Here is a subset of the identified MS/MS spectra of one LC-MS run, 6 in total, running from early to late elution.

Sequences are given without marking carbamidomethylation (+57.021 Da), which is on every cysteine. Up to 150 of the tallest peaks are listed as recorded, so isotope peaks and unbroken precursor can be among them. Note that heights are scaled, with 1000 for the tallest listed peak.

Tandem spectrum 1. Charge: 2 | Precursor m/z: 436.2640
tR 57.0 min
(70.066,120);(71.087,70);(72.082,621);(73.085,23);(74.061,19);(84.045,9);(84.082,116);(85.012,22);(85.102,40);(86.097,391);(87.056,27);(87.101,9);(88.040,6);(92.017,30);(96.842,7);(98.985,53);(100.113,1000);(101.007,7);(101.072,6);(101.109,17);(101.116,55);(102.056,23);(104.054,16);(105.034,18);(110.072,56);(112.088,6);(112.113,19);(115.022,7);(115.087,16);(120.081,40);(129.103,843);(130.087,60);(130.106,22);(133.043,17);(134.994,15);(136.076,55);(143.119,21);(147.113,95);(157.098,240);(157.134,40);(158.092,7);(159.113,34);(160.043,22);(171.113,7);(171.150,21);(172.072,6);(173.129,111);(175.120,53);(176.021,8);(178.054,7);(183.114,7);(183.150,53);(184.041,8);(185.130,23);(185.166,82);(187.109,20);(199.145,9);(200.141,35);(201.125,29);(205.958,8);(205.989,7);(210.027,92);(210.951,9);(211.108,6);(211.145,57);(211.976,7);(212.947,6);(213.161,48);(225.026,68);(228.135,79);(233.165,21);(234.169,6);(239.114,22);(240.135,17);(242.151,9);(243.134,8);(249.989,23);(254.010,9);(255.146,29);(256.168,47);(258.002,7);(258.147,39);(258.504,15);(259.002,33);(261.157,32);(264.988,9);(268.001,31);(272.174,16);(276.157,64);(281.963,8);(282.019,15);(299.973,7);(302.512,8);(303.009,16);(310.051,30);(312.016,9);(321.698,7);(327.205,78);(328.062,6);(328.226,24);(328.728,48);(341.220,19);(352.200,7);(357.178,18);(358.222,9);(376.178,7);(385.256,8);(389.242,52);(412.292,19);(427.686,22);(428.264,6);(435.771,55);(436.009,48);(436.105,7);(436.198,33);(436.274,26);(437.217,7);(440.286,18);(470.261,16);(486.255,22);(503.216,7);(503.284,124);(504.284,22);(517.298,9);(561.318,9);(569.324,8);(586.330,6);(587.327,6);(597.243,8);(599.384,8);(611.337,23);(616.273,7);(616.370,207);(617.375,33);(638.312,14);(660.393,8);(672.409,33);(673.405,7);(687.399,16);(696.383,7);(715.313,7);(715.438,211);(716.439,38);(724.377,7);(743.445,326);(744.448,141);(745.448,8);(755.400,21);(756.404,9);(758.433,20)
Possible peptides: {"GVVLNIEK": "99%"}
Theoretical neutral mass: 870.5175 Da
Intensity explained: 50%
Fragment matches:
- 129.103: a2
- 72.082: immonium V
- 86.097: immonium L/I
- 157.098: b2
- 715.438: y6
- 616.370: y5
- 503.284: y4
- 84.082: immonium K-NH3
- 147.113: y1
- 185.166: internal-VL-CO
- 228.135: internal-LN
- 327.205: internal-VLN
- 276.157: y2
- 130.087: y1-NH3
- 389.242: y3
- 213.161: internal-VL
- 256.168: b3
- 258.147: y2-H2O
- 716.439: y6 isotope
- 200.141: internal-LN-CO
- 617.375: y5 isotope
- 87.056: immonium N
- 73.085: immonium V isotope
- 102.056: immonium E
- 130.106: a2 isotope
- 504.284: y4 isotope
- 486.255: y4-NH3
- 171.150: internal-VV-CO
- 341.220: internal-LNI
- 357.178: internal-NIE
- 440.286: internal-VLNI
- 101.109: immonium K
- 470.261: internal-LNIE
- 84.045: immonium E-H2O
- 87.101: immonium L/I isotope
- 199.145: internal-VV
- 358.222: y6++
- 243.134: internal-IE

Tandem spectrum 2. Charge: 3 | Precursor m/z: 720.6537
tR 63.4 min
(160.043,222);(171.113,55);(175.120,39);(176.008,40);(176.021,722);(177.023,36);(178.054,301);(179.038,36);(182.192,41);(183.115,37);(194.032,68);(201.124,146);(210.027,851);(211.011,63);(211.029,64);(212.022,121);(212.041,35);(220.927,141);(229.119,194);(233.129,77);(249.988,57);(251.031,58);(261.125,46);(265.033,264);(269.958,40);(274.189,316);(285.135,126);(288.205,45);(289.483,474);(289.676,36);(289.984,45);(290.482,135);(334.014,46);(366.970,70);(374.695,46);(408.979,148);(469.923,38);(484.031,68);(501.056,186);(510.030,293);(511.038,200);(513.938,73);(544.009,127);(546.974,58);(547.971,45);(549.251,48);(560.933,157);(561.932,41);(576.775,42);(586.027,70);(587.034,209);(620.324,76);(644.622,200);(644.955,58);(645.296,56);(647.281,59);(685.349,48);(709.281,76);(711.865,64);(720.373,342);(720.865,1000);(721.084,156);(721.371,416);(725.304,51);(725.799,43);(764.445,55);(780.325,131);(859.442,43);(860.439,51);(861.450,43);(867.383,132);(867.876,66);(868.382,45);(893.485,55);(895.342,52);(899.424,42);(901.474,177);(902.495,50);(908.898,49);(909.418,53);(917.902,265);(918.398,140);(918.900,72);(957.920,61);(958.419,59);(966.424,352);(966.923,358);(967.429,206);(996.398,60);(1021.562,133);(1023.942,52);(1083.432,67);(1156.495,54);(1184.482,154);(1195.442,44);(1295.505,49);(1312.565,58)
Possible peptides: {"IDPTGNLHQTSTDACCDVR": "99%"}
Theoretical neutral mass: 2158.9372 Da
Intensity explained: 28%
Fragment matches:
- 966.923: y17++ isotope
- 966.424: y17++
- 274.189: y2
- 917.902: y16++
- 967.429: y17++ 2nd isotope
- 644.622: y17+++
- 229.119: b2
- 1184.482: y10
- 201.124: a2
- 918.398: y16++ isotope
- 867.383: y15++
- 780.325: y6
- 709.281: y5
- 620.324: internal-PTGNLH
- 918.900: y16++ 2nd isotope
- 1083.432: y9
- 957.920: y17-NH3++
- 996.398: y8
- 958.419: y17-NH3++ isotope
- 644.955: y17+++ isotope
- 645.296: y17+++ 2nd isotope
- 895.342: y7
- 1023.942: y18++
- 725.304: y12++
- 1295.505: y11-NH3
- 908.898: y16-H2O++
- 549.251: y4
- 725.799: y12++ isotope
- 175.120: y1

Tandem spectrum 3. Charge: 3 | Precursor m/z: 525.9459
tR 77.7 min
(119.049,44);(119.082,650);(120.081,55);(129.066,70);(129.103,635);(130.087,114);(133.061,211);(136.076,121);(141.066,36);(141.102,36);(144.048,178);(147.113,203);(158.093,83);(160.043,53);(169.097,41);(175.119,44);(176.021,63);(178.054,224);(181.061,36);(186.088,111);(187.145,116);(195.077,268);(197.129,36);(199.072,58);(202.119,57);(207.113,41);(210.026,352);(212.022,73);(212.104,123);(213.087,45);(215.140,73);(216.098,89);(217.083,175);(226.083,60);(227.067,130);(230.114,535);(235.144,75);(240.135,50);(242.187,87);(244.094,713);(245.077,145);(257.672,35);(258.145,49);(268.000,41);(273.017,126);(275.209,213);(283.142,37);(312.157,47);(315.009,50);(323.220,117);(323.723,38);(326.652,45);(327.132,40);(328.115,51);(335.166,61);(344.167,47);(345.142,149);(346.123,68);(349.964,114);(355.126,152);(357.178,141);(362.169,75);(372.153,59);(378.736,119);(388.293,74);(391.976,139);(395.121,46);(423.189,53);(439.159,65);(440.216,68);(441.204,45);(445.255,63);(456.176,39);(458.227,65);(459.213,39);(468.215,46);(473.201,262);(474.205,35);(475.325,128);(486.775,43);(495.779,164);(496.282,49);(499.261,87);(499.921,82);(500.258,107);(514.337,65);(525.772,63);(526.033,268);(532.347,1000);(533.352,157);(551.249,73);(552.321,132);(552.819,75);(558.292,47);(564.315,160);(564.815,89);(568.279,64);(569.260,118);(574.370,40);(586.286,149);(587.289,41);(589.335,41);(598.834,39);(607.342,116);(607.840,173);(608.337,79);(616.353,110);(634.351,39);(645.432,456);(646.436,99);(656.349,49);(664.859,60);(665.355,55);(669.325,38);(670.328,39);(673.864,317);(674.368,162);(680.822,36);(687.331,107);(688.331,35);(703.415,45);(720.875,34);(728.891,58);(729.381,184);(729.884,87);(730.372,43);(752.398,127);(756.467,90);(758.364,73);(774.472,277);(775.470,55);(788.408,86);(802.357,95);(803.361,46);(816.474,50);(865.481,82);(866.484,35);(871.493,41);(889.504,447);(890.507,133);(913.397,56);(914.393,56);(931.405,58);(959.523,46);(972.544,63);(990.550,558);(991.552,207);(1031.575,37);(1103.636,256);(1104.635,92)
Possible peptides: {"TQDQLTDELGSLKK": "99%"}
Theoretical neutral mass: 1574.8152 Da
Intensity explained: 66%
Fragment matches:
- 532.347: y5
- 244.094: internal-QD
- 129.103: y1-H2O
- 990.550: y9
- 230.114: b2
- 645.432: y6
- 889.504: y8
- 673.864: y12++
- 774.472: y7
- 473.201: b4
- 1103.636: y10
- 275.209: y2
- 991.552: y9 isotope
- 147.113: y1
- 729.381: y13-NH3++
- 217.083: internal-TD
- 607.840: y11-NH3++
- 495.779: y9++
- 674.368: y12++ isotope
- 533.352: y5 isotope
- 586.286: b5
- 345.142: b3
- 245.077: internal-DE
- 357.178: internal-DQL
- 890.507: y8 isotope
- 552.321: y10++
- 227.067: internal-DE-H2O
- 475.325: y4
- 212.104: b2-H2O
- 378.736: y7-H2O++
- 569.260: b5-NH3
- 323.220: y6++
- 187.145: internal-LT-CO
- 607.342: y11-H2O++
- 130.087: y1-NH3
- 616.353: y11++
- 687.331: b6
- 646.436: y6 isotope
- 802.357: b7
- 1104.635: y10 isotope
- 756.467: y7-H2O
- 216.098: internal-QD-CO
- 729.884: y13-NH3++ isotope
- 242.187: internal-LK
- 608.337: y11-NH3++ isotope
- 552.819: y10++ isotope
- 388.293: y3
- 215.140: internal-LT
- 346.123: internal-TDE
- 458.227: internal-DQLT
- 514.337: y5-H2O
- 568.279: b5-H2O
- 972.544: y9-H2O
- 445.255: y8++
- 664.859: y12-H2O++
- 372.153: internal-QDQ
- 199.072: internal-TD-H2O
- 728.891: y13-H2O++
- 931.405: b8
- 202.119: a2
- 913.397: b8-H2O
- 914.393: b8-H2O isotope
- 775.470: y7 isotope
- 665.355: y12-H2O++ isotope
- 328.115: b3-NH3
- 240.135: internal-LGS-H2O
- 496.282: y9++ isotope
- 258.145: internal-LGS
- 558.292: a5
- 803.361: b7 isotope
- 213.087: b2-NH3
- 486.775: y9-H2O++
- 871.493: y8-H2O
- 587.289: b5 isotope
- 327.132: b3-H2O
- 456.176: b4-NH3
- 459.213: internal-LTDE
- 669.325: b6-H2O
- 323.723: y6++ isotope
- 197.129: internal-LT-H2O
- 474.205: b4 isotope
- 257.672: y5-H2O++
- 688.331: b6 isotope
Apparently also in the isolation window: NREVMGATNPANAAEGTIRK, 4+, precursor 525.77. Ions: b4 499.261, y5 574.370, y6 703.415, b7 758.364

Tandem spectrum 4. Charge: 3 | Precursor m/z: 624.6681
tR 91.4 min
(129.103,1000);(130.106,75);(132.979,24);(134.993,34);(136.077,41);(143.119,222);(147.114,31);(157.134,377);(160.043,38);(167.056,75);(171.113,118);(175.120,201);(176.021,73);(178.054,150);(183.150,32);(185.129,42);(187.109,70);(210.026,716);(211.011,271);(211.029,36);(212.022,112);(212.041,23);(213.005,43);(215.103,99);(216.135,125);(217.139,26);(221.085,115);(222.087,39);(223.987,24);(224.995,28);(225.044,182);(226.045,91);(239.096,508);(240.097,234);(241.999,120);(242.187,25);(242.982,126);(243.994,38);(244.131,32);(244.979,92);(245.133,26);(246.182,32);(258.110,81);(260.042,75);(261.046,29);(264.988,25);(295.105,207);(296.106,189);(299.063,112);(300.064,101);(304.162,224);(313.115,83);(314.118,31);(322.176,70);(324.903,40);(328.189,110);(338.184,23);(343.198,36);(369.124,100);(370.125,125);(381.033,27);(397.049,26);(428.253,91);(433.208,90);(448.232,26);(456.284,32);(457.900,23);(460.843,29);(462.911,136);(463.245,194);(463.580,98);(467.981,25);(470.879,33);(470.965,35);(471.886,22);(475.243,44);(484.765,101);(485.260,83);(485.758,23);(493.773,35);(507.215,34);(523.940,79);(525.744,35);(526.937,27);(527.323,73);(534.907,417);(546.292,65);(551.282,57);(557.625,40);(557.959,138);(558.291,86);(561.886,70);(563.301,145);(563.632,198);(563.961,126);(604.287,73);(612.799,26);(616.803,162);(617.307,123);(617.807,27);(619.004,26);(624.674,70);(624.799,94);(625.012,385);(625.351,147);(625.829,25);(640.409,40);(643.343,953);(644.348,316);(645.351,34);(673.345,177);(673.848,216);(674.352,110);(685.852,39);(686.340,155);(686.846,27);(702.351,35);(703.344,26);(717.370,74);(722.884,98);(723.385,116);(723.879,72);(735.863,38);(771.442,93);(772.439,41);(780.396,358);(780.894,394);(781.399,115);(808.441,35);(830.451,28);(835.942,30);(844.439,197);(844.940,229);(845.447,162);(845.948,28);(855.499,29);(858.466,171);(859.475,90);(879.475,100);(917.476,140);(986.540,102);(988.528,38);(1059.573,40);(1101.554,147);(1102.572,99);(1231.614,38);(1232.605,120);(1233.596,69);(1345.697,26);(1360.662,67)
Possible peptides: {"ALKDVIMDQSKPIEER": "99%"}
Theoretical neutral mass: 1870.9822 Da
Intensity explained: 41%
Fragment matches:
- 643.343: y5
- 780.894: y13++ isotope
- 157.134: a2
- 780.396: y13++
- 644.348: y5 isotope
- 844.940: y14++ isotope
- 304.162: y2
- 673.848: y11++ isotope
- 175.120: y1
- 563.632: y14+++ isotope
- 844.439: y14++
- 673.345: y11++
- 858.466: y7
- 616.803: y10++
- 845.447: y14++ 2nd isotope
- 1101.554: b10
- 563.301: y14+++
- 563.961: y14+++ 2nd isotope
- 617.307: y10++ isotope
- 1232.605: y10
- 723.385: y12++ isotope
- 781.399: y13++ 2nd isotope
- 328.189: internal-DVI
- 674.352: y11++ 2nd isotope
- 986.540: y8
- 484.765: y8-H2O++
- 722.884: y12++
- 771.442: b7
- 428.253: b4
- 859.475: y7 isotope
- 433.208: y3
- 485.260: y8-NH3++
- 527.323: b5
- 322.176: y5++
- 624.674: prec+++
- 546.292: y4
- 551.282: b10++
- 185.129: b2
- 772.439: b7 isotope
- 640.409: b6
- 343.198: internal-KDV
- 493.773: y8++
- 645.351: y5 2nd isotope
- 456.284: internal-LKDV
- 835.942: y14-NH3++
- 845.948: y14++ 3rd isotope
- 617.807: y10++ 2nd isotope
- 619.004: prec-NH3+++
- 1345.697: y11
- 485.758: y8-NH3++ isotope
Apparently also in the isolation window: AVDTQEGDAASLLEHYR, 3+, precursor 625.63. Ions: b2 171.113, y2 338.184, y3 475.243, y4 604.287, y5 717.370, y6 830.451, y8 988.528, y11 1231.614, y12 1360.662

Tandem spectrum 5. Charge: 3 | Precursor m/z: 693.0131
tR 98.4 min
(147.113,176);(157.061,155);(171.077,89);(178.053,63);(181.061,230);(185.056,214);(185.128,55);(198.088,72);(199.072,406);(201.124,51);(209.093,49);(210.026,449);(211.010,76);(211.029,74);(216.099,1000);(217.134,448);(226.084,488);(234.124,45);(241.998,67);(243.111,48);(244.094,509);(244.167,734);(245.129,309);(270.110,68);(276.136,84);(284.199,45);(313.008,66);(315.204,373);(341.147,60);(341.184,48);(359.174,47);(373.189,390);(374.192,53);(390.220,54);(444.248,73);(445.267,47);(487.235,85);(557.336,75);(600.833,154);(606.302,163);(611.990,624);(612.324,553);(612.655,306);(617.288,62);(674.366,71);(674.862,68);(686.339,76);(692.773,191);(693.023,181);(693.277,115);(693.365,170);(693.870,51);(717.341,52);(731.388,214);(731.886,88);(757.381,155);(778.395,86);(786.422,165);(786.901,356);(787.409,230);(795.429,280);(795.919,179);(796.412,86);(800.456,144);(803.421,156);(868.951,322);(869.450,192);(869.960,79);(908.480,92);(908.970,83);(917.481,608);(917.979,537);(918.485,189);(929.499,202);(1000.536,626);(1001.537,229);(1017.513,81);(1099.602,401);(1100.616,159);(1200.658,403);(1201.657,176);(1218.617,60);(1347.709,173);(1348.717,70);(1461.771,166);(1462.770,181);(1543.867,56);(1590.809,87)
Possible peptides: {"NEPFQNFTVAEDKLEAPK": "99%"}
Theoretical neutral mass: 2076.0164 Da
Intensity explained: 71%
Fragment matches:
- 216.099: a2
- 244.167: y2
- 1000.536: y9
- 611.990: y16+++
- 917.481: y16++
- 612.324: y16+++ isotope
- 917.979: y16++ isotope
- 244.094: b2
- 226.084: b2-H2O
- 217.134: internal-PF-CO
- 1200.658: y11
- 1099.602: y10
- 373.189: internal-PFQ
- 315.204: y3
- 786.901: y14-NH3++
- 868.951: y15++
- 245.129: internal-PF
- 612.655: y16+++ 2nd isotope
- 787.409: y14-NH3++ isotope
- 1001.537: y9 isotope
- 731.388: y13++
- 929.499: y8
- 869.450: y15++ isotope
- 918.485: y16++ 2nd isotope
- 1462.770: y13 isotope
- 147.113: y1
- 1201.657: y11 isotope
- 1347.709: y12
- 1461.771: y13
- 600.833: y11++
- 800.456: y7
- 908.480: y16-H2O++
- 731.886: y13++ isotope
- 487.235: internal-PFQN
- 276.136: internal-FQ
- 908.970: y16-NH3++
- 557.336: y5
- 444.248: y4
- 674.366: y12++
- 1348.717: y12 isotope
- 674.862: y12++ isotope
- 341.147: b3
- 374.192: internal-PFQ isotope
- 201.124: internal-TV
- 243.111: internal-QN

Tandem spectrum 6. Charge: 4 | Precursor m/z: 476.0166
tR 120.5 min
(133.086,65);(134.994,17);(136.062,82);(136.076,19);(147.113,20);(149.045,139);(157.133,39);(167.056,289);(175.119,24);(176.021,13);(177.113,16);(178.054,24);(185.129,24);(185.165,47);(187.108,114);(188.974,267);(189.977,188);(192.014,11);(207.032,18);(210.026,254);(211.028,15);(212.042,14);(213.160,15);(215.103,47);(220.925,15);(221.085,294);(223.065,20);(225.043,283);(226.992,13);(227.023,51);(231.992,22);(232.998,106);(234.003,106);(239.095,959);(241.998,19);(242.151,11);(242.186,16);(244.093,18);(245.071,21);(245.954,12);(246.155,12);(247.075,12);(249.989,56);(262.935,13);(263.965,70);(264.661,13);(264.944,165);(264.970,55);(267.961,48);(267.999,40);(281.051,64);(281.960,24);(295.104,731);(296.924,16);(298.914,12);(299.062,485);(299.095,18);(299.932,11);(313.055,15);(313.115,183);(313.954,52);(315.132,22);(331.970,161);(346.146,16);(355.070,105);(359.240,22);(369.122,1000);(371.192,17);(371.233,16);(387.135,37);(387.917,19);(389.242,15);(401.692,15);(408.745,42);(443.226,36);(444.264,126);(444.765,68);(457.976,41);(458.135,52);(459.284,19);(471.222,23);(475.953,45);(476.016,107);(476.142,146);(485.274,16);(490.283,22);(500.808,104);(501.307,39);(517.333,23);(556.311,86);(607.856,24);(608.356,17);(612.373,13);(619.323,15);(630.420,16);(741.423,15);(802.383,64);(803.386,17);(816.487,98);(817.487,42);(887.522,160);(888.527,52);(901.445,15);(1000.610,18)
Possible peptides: {"LKDGAAMDVIAGELKLEK": "90%"}
Theoretical neutral mass: 1900.0339 Da
Intensity explained: 14%
Fragment matches:
- 887.522: y8
- 444.264: y8++
- 476.016: prec++++
- 500.808: y9++
- 816.487: y7
- 556.311: b6
- 444.765: y8++ isotope
- 802.383: b8
- 888.527: y8 isotope
- 817.487: y7 isotope
- 408.745: y7++
- 501.307: y9++ isotope
- 607.856: y11++
- 517.333: y4
- 147.113: y1
- 1000.610: y9
- 608.356: y11++ isotope
- 803.386: b8 isotope
- 242.186: b2
- 485.274: b5
- 630.420: y5
- 371.233: y3-H2O
- 901.445: b9
- 389.242: y3
- 401.692: b8++

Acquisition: For digestion, trypsin was used. Acquisition was done on Q Exactive.